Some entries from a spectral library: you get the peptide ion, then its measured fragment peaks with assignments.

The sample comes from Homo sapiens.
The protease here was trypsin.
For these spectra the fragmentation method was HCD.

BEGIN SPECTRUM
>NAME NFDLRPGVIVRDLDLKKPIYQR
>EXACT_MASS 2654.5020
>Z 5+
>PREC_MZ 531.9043
{676.373, 100} (y_5),
{129.102, 96},
{525.295, 52},
{120.080, 51} (Imm-F),
{525.494, 43},
{599.601, 42},
{599.351, 39},
{338.690, 36} (y_5++),
{570.844, 35},
{525.094, 35},
{234.122, 34} (a_2),
{466.238, 28} (y_3),
{571.095, 23},
{579.322, 23} (y_4),
{675.377, 23},
{617.865, 22},
{239.113, 21},
{570.594, 21},
{349.220, 21} (y_8+++),
{525.695, 18},
{632.373, 18},
{636.368, 17},
{795.965, 16},
{135.121, 15},
{402.737, 15} (y_6++),
{523.329, 14} (y_8++),
{738.455, 14},
{636.618, 13},
{175.086, 12},
{183.148, 12},
{201.122, 11},
{104.053, 11},
{638.615, 11},
{705.355, 10},
{679.395, 10},
{143.117, 10},
{574.008, 10},
{110.071, 10},
{136.075, 9} (Imm-Y),
{638.863, 9},
{586.686, 9} (y_14+++ isotope),
{804.468, 8} (y_6),
{217.096, 8},
{741.414, 8},
{530.276, 8},
{542.578, 8},
{516.891, 8},
{670.730, 8} (y_17+++),
{175.118, 7} (y_1),
{767.902, 7},
{636.120, 7},
{917.508, 7} (b_16-H2O++),
{130.064, 7},
{779.433, 7},
{228.133, 7},
{525.893, 7},
{173.127, 7},
{805.932, 7} (b_14++),
{511.285, 7},
{802.492, 7},
{187.106, 6},
{262.117, 6} (b_2),
{517.094, 6},
{777.452, 6},
{195.086, 6},
{153.132, 6},
{749.410, 6},
{542.321, 6},
{789.403, 6},
{102.055, 6},
{805.459, 6},
{748.908, 6},
{699.344, 6},
{535.668, 6},
{147.112, 5},
{242.184, 5},
{586.346, 5} (y_14+++),
{818.434, 5},
{731.914, 5},
{570.263, 5},
{245.091, 5} (b_2-NH3),
{638.378, 5} (y_16+++),
{548.654, 5} (y_13+++),
{503.549, 5},
{753.904, 5},
{622.342, 5},
{343.091, 5},
{911.486, 5},
{649.862, 5},
{199.179, 5},
{788.906, 5},
{869.992, 5},
{297.184, 5},
{498.619, 5},
{253.165, 4},
{130.086, 4},
{528.501, 4} (parent-NH3^5),
{573.677, 4},
{724.324, 4},
{487.522, 4}
END SPECTRUM
Reliability: high, 99%

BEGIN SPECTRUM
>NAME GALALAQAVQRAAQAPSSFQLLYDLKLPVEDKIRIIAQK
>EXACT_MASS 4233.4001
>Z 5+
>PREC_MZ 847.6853
{242.149, 100} (b_3),
{313.185, 96} (b_4),
{938.876, 94} (y_24+++),
{953.530, 84},
{953.282, 69},
{136.075, 63} (Imm-Y),
{120.080, 60} (Imm-F),
{129.102, 59} (y_1-H2O),
{540.317, 59} (b_11++),
{1021.601, 47} (y_17++),
{981.547, 45},
{935.518, 44},
{981.800, 43},
{935.773, 42},
{953.032, 36},
{999.550, 34},
{200.102, 34},
{1078.145, 33} (y_18++),
{101.071, 32} (a_2),
{1409.846, 32} (y_12),
{135.122, 30},
{1135.181, 30} (y_19++ isotope),
{384.223, 30} (int(ALAQ)),
{924.499, 29},
{940.224, 27},
{426.269, 27} (b_5),
{1408.304, 27} (y_24++ isotope),
{999.306, 27},
{903.519, 26},
{885.998, 26},
{185.128, 26},
{705.426, 26} (y_12++),
{398.274, 25} (a_5),
{935.307, 24},
{995.533, 24},
{285.191, 23} (a_4),
{497.306, 23} (b_6),
{611.355, 22} (b_13++),
{903.761, 22},
{575.835, 21} (b_12++),
{725.402, 21},
{962.548, 21} (y_25+++),
{147.112, 21} (y_1),
{883.051, 20},
{110.071, 20},
{849.447, 20},
{197.127, 19},
{704.653, 19},
{157.133, 19},
{1134.686, 19} (y_19++),
{904.008, 17},
{903.282, 17},
{654.366, 17},
{885.761, 17},
{796.443, 17},
{940.056, 17} (y_16++),
{102.055, 17} (Imm-E),
{710.900, 16} (b_15++),
{1221.696, 16} (b_13),
{981.302, 16},
{882.565, 15} (y_15++),
{704.404, 15},
{762.474, 15} (y_13++ isotope),
{159.091, 15},
{381.248, 15},
{185.164, 14},
{826.019, 14} (y_14++),
{201.122, 14},
{861.241, 14},
{104.053, 14},
{547.246, 14} (int(PSSFQ)),
{761.968, 13} (y_13++),
{1108.622, 13},
{936.257, 13},
{853.456, 13},
{1180.660, 13},
{949.302, 13},
{1407.813, 12} (y_24++),
{271.139, 12} (int(AQA)),
{941.080, 12},
{1000.233, 12},
{696.410, 12} (b_8),
{885.495, 12},
{1272.748, 12},
{931.021, 11},
{1198.727, 11} (y_20++),
{155.081, 11},
{660.332, 11} (int(PSSFQL)),
{876.496, 11},
{949.024, 11},
{906.517, 11} (y_23+++),
{1005.582, 11},
{1052.546, 11},
{773.416, 11},
{555.311, 11},
{130.085, 11} (y_1-NH3),
{828.967, 11},
{933.534, 10},
{877.844, 10},
{211.143, 10}
END SPECTRUM
Reliability: high, 99%

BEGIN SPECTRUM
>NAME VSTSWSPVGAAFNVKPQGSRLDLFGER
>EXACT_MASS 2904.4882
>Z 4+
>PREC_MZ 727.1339
{753.410, 100} (y_21+++),
{649.304, 62},
{782.423, 58} (y_22+++),
{1031.550, 54} (y_19++),
{688.367, 50} (y_19+++ isotope),
{648.969, 47},
{1129.611, 38} (y_21++),
{967.518, 34} (y_17++),
{688.036, 28} (y_19+++),
{620.274, 27},
{687.864, 25} (y_12++),
{932.008, 24} (y_16++),
{751.915, 21} (y_13++),
{120.082, 20} (Imm-F),
{722.361, 20},
{392.995, 19},
{159.093, 19} (Imm-W),
{858.476, 18},
{858.965, 16},
{1081.083, 15} (y_20++),
{862.400, 15},
{533.283, 14},
{169.135, 14},
{1173.608, 14},
{973.451, 14},
{187.109, 14} (b_2),
{968.539, 14},
{733.363, 13},
{844.447, 13} (y_23+++),
{972.964, 13},
{721.060, 13} (y_20+++),
{1003.041, 12} (y_18++),
{676.606, 12},
{175.120, 12} (y_1),
{129.103, 12},
{774.725, 12},
{662.262, 12},
{1003.530, 11},
{270.146, 11} (b_3-H2O),
{207.113, 11},
{776.400, 10},
{1173.129, 10} (y_22++),
{722.608, 10},
{925.432, 10},
{159.113, 9} (a_2),
{171.077, 9},
{676.110, 9},
{355.071, 9},
{274.120, 9} (int(SW)),
{136.076, 8},
{1023.525, 8},
{748.074, 8},
{721.863, 8},
{676.349, 8},
{820.424, 8},
{556.274, 8},
{938.476, 8},
{873.448, 8},
{630.299, 7},
{776.746, 7},
{325.189, 7} (int(PVGA)),
{429.090, 7},
{246.125, 7} (int(SW-CO)),
{801.443, 7} (y_14++),
{820.744, 7},
{536.219, 7},
{739.043, 7},
{185.094, 7} (int(SP)),
{615.303, 6},
{1023.049, 6},
{621.351, 6},
{130.066, 5},
{173.129, 4},
{722.107, 4},
{761.327, 4},
{110.072, 4},
{444.190, 4},
{753.882, 4},
{839.437, 4},
{265.119, 4},
{820.079, 4},
{924.428, 4},
{565.562, 4},
{850.456, 4},
{227.103, 4},
{747.732, 4},
{261.158, 4},
{621.263, 4},
{669.362, 4},
{357.180, 4} (b_4-H2O),
{1062.518, 4},
{889.910, 4},
{549.173, 4},
{771.403, 4},
{838.444, 4},
{995.500, 4},
{235.109, 4},
{575.358, 3},
{462.270, 3},
{565.311, 3}
END SPECTRUM
Reliability: high, 99%

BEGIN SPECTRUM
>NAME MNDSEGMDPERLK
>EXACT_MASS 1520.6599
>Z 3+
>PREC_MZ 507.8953
{642.396, 100} (y_5),
{104.054, 79} (Imm-M),
{147.113, 61} (y_1),
{673.426, 61},
{321.701, 59} (y_5++),
{129.103, 57} (y_1-H2O),
{337.217, 48},
{130.087, 37} (y_1-NH3),
{695.819, 27} (y_12++),
{120.081, 25},
{349.173, 23},
{136.076, 21},
{473.247, 20} (y_8++),
{212.067, 19},
{638.798, 19} (y_11++),
{757.423, 19} (y_6),
{945.486, 19} (y_8),
{184.072, 17},
{414.236, 17},
{201.070, 16},
{581.286, 16} (y_10++),
{687.308, 16} (y_12-NH3++),
{262.117, 15},
{234.124, 15},
{577.287, 15},
{229.093, 15},
{230.078, 13} (int(ND)),
{246.091, 12} (b_2),
{217.083, 12} (int(SE)),
{279.703, 12},
{462.261, 11},
{102.056, 11} (Imm-E),
{527.325, 11},
{260.197, 11} (y_2),
{195.041, 11},
{229.066, 10} (b_2-NH3),
{545.341, 10} (y_4),
{514.302, 10},
{283.104, 10},
{203.103, 9},
{375.201, 9},
{867.374, 9},
{416.298, 9} (y_3),
{752.344, 9},
{148.076, 9},
{262.145, 9},
{266.077, 9},
{201.124, 8},
{203.068, 8} (int(DS)),
{247.129, 8},
{143.118, 8},
{189.087, 8} (int(SE-CO)),
{158.093, 8},
{1056.474, 8},
{301.153, 8},
{110.072, 8},
{396.225, 8},
{576.629, 7},
{379.214, 7} (y_6++),
{1055.458, 7},
{244.166, 7},
{537.771, 7} (y_9++),
{199.072, 7} (int(SE-H2O)),
{299.098, 7},
{547.621, 7},
{238.083, 7},
{130.050, 7},
{618.332, 7},
{167.046, 6},
{389.131, 6} (int(DSEG)),
{440.245, 6},
{596.304, 6},
{484.715, 6},
{373.281, 6},
{558.398, 6},
{113.071, 6},
{231.098, 6},
{175.072, 6} (int(DS-CO)),
{528.754, 6},
{159.077, 5} (int(EG-CO)),
{274.103, 5} (int(SEG)),
{1161.540, 5},
{187.072, 5} (int(EG)),
{202.083, 5} (int(ND-CO)),
{600.311, 5},
{300.131, 5},
{328.706, 5},
{314.098, 5},
{325.115, 5},
{249.124, 5},
{101.071, 5},
{185.056, 5} (int(DS-H2O)),
{520.172, 5},
{229.118, 5},
{563.753, 5},
{844.401, 4},
{224.067, 4},
{171.077, 4},
{1074.519, 4} (y_9),
{159.092, 4}
END SPECTRUM
Reliability: high, 99%